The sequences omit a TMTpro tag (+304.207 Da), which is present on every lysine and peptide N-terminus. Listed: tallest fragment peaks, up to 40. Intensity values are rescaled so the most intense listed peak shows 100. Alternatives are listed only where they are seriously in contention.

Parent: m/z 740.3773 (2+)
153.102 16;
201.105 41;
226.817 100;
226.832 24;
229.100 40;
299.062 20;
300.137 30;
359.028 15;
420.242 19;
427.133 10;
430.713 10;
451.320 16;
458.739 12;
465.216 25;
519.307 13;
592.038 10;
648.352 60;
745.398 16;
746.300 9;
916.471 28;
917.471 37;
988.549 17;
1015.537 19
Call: DVEPNGVPMAF (99%)
Mods: only the fixed ones | Formula: C60[13C]7H103N13[15N]2O20S | Intensity explained: 36% | Source protein: Uncharacterized protein (Bd0991, Q6MP73) | Taxon: Bdellovibrio bacteriovorus | Cleavage: one end was not made by the enzyme
Explained peaks:
- 300.137: internal-PMA
- 420.242: b1
- 465.216: y4
- 519.307: b2
- 648.352: b3
- 745.398: b4
- 916.471: b6
- 1015.537: b7

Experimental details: The enzyme used for digestion was trypsin. The instrument was Orbitrap Fusion Lumos.